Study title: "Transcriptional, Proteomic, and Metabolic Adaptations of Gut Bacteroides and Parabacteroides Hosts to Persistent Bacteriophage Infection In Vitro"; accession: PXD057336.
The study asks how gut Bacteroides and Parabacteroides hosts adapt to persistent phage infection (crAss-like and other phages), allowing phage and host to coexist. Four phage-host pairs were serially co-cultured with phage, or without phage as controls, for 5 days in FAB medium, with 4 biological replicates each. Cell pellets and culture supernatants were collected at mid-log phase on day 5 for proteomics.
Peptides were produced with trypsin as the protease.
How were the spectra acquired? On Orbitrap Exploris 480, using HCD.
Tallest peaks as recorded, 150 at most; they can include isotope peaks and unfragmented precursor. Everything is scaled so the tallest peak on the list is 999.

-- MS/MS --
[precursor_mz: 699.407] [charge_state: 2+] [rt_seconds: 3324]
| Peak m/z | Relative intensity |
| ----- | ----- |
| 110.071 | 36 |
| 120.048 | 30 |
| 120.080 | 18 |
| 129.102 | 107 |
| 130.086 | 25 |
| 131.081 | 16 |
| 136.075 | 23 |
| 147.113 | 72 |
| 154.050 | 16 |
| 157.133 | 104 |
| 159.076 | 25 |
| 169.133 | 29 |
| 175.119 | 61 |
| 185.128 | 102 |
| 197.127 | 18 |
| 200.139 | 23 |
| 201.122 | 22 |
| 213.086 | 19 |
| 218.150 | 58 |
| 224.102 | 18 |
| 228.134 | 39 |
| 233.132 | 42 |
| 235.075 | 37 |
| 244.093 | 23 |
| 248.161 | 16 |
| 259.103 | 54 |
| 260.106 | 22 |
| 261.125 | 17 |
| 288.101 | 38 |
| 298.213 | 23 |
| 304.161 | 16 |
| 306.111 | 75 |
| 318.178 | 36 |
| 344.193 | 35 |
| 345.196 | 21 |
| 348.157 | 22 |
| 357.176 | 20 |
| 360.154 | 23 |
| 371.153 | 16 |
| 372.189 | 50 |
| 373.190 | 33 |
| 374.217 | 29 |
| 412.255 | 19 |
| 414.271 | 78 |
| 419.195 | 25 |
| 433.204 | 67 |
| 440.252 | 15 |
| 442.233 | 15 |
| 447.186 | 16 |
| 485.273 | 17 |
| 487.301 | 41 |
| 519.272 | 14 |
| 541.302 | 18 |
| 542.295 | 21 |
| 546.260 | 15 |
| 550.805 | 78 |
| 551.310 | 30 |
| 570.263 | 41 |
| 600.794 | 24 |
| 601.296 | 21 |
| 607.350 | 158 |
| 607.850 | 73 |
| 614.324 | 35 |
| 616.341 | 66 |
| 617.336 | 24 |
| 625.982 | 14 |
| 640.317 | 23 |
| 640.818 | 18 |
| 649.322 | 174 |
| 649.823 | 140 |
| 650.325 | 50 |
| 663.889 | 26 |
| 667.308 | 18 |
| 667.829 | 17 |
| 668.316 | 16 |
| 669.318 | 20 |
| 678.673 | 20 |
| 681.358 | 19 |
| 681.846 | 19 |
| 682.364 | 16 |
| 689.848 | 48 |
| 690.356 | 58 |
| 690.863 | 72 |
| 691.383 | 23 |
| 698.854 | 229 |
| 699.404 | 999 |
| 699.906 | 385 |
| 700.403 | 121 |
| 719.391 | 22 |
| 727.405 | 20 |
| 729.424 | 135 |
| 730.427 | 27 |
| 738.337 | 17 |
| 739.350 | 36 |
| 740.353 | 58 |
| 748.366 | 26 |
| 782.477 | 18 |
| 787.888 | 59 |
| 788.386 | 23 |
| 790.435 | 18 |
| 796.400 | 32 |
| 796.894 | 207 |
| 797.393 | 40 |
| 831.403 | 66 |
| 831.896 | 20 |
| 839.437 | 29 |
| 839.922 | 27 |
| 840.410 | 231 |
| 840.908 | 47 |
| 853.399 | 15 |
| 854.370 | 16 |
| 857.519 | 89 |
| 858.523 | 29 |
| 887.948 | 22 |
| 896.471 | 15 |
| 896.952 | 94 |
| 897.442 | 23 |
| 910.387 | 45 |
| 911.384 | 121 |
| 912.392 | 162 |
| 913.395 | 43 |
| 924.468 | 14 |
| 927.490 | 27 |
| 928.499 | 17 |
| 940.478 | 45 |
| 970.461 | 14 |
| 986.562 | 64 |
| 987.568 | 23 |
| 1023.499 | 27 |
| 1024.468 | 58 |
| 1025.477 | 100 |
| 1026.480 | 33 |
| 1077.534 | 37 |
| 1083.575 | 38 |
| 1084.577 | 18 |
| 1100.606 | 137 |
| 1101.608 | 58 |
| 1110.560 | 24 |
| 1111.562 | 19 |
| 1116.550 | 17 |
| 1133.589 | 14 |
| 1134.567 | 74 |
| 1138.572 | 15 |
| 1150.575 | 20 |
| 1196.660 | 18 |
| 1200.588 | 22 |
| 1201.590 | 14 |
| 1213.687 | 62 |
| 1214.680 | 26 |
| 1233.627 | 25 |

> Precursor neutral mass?
The m/z less the proton mass (1.00728), all multiplied by 2, is 1396.799 Da.

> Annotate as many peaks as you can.
| m/z | ion |
|---|---|
| 175.119 | y1 +R |
| 374.217 | y3 +AQ |
| 487.301 | y4 +L |
| 616.341 | y5 +E |
| 729.424 | y6 +L |
| 857.519 | y7 +K |
| 986.562 | y8 +E |
| 1100.606 | y9 +N |
| 550.805 | y9^2+ |
| 1213.687 | y10 +I |
| 607.350 | y10^2+ |
| 663.889 | y11^2+ +I |
| 185.128 | b2 +AI |
| 298.213 | b3 +I |
| 412.255 | b4 +N |
| 541.302 | b5 +E |
| 782.477 | b7 +KL |
| 485.273 | y8-NH3^2+ |
| 1083.575 | y9-NH3 |
| 542.295 | y9-NH3^2+ |
| 1196.660 | y10-NH3 |
| 157.133 | a2 |
| 699.404 | prec^2+ |
| 357.176 | internal INE |
| 551.310 | y9^2+ iso1 |
| 607.850 | y10^2+ iso1 |
| 699.906 | prec^2+ iso1 |
| 700.403 | prec^2+ iso2 |
| 730.427 | y6 iso1 |
| 858.523 | y7 iso1 |
| 987.568 | y8 iso1 |
| 1084.577 | y9-NH3 iso1 |
| 1101.608 | y9 iso1 |

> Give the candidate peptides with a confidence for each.
AIINEKLELAQR
Confidence: 99%
Other possibilities: nothing close
Probably mixed in: GSNLIGDAAYEER/2 at m/z 697.83, with b3 259.103, y2 304.161, b4 372.189, y3 433.204, y5 667.308, y6 738.337, y8 910.387